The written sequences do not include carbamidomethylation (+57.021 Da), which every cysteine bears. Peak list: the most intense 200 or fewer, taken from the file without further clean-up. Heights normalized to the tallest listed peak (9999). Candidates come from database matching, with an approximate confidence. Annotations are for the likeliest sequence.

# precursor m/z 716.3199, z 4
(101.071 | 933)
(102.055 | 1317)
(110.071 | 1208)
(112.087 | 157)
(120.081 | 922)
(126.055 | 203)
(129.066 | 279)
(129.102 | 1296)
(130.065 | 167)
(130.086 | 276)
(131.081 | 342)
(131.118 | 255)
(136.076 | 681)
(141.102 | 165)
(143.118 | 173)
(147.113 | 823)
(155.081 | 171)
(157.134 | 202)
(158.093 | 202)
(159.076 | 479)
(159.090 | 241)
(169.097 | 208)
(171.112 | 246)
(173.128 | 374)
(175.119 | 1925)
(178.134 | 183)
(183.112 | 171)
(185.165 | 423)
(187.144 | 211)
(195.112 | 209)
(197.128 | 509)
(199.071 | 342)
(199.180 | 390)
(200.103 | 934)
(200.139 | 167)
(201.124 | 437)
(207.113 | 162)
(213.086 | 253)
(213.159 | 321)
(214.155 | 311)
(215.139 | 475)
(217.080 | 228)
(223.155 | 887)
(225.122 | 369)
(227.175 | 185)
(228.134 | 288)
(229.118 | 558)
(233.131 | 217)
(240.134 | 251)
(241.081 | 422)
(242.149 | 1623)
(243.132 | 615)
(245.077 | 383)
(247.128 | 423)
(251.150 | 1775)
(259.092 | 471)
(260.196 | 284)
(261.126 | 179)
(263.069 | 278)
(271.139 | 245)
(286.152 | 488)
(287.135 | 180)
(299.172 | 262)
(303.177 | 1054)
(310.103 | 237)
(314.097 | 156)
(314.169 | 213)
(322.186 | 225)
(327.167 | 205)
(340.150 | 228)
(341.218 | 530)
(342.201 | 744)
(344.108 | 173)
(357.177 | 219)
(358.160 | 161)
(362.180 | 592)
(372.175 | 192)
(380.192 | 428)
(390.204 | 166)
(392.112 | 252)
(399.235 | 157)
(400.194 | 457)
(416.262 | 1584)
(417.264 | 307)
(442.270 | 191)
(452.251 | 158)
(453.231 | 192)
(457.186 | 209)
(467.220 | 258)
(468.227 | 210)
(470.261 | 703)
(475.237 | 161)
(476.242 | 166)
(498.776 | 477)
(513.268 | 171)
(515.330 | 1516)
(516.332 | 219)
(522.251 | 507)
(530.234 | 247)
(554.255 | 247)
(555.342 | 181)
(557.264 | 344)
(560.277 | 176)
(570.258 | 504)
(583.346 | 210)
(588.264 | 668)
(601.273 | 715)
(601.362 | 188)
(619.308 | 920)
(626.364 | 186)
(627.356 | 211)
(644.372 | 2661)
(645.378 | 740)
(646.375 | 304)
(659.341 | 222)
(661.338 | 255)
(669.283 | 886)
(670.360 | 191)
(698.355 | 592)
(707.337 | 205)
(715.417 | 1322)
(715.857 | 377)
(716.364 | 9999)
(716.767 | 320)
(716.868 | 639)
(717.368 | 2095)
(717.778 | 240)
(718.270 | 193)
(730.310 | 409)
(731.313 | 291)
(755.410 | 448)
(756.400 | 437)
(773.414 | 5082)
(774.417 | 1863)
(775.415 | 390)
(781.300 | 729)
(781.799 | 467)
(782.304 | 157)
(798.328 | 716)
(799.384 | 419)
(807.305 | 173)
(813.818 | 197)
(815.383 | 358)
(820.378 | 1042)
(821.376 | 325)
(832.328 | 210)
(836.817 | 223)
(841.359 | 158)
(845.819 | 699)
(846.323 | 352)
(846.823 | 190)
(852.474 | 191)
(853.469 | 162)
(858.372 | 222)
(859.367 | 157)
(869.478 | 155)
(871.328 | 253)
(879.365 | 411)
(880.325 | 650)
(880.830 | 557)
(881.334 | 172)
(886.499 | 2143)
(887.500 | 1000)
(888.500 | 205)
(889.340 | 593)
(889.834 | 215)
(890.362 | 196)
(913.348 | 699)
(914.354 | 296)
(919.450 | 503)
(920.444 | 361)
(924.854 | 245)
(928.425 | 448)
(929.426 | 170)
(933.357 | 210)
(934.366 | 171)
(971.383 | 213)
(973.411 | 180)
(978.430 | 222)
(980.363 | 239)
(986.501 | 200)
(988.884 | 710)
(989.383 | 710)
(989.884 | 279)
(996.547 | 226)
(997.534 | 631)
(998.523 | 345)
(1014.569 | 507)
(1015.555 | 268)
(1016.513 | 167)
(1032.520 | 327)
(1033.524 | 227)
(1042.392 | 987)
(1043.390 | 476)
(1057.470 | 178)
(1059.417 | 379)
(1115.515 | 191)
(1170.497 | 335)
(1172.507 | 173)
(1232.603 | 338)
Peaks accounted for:
m/z 175.119: y1 +R
m/z 303.177: y2 +Q
m/z 416.262: y3 +L
m/z 515.330: y4 +V
m/z 644.372: y5 +E
m/z 773.414: y6 +E
m/z 886.499: y7 +I
m/z 251.150: b2 +HL
m/z 380.192: b3 +E
m/z 467.220: b4 +S
m/z 554.255: b5 +S
m/z 669.283: b6 +D
m/z 798.328: b7 +E
m/z 913.348: b8 +D
m/z 457.186: b8²⁺
m/z 1042.392: b9 +E
m/z 1170.497: b10 +K
m/z 781.300: b13²⁺ +M[Oxidation]DE
m/z 845.819: b14²⁺ +E
m/z 889.340: b15²⁺ +S
m/z 924.854: b16²⁺ +A
m/z 988.884: b17²⁺ +Q
m/z 158.093: y1-NH3
m/z 286.152: y2-NH3
m/z 399.235: y3-NH3
m/z 626.364: y5-H2O
m/z 755.410: y6-H2O
m/z 869.478: y7-NH3
m/z 996.547: y8-H2O
m/z 997.534: y8-NH3
m/z 498.776: y8-H2O²⁺
m/z 707.337: y12-NH3²⁺
m/z 362.180: b3-H2O
m/z 836.817: b14-H2O²⁺
m/z 880.325: b15-H2O²⁺
m/z 980.363: b17-NH3²⁺
m/z 223.155: a2
m/z 131.081: int. SA-CO
m/z 159.076: int. SA
m/z 185.165: int. VL-CO
m/z 199.071: int. ES-H2O
m/z 200.103: int. AQ
m/z 201.124: int. EV-CO
m/z 213.159: int. VL
m/z 214.155: int. QI-CO
m/z 215.139: int. LE-CO
m/z 217.080: int. ES
m/z 225.122: int. LE-H2O
m/z 229.118: int. EV
m/z 241.081: int. EE-H2O
m/z 242.149: int. QI
m/z 243.132: int. LE
m/z 245.077: int. DE
m/z 259.092: int. EE
m/z 263.069: int. M[Oxidation]D
m/z 287.135: int. SAQ
m/z 340.150: int. EEV-H2O
m/z 341.218: int. VLQ
m/z 342.201: int. EVL
m/z 358.160: int. EEV
m/z 372.175: int. IEE
m/z 392.112: int. M[Oxidation]DE
m/z 470.261: int. EVLQ
m/z 101.071: imm. Q
m/z 102.055: imm. E
m/z 110.071: imm. H
m/z 112.087: imm. R-NH3
m/z 417.264: y3 M+1
m/z 516.332: y4 M+1
m/z 645.378: y5 M+1
m/z 646.375: y5 M+2
m/z 774.417: y6 M+1
m/z 775.415: y6 M+2
m/z 781.799: b13²⁺ M+1
m/z 782.304: b13²⁺ M+2
m/z 846.323: b14²⁺ M+1
m/z 846.823: b14²⁺ M+2
m/z 880.830: b15-H2O²⁺ M+1
m/z 881.334: b15-H2O²⁺ M+2
m/z 887.500: y7 M+1
m/z 888.500: y7 M+2
m/z 889.834: b15²⁺ M+1
m/z 914.354: b8 M+1
m/z 989.383: b17²⁺ M+1
m/z 989.884: b17²⁺ M+2
m/z 1043.390: b9 M+1
Peptide matches:
1. HLESSDEDEKM[Oxidation]DEESAQIEEVLQR (99%)
Modifications: oxidation on M11 | Calculated monoisotopic mass: 2861.2509 Da | Share of listed intensity explained: 54% | Cleavages seen: 20 of 23 | Species: Homo sapiens

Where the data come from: The biological material was derived from Homo sapiens. Recorded for this sample: strain: VCaP; material: prostate cancer cell line. Cleaved with trypsin. Peptides were fragmented with HCD and the spectra were recorded on Q Exactive Plus.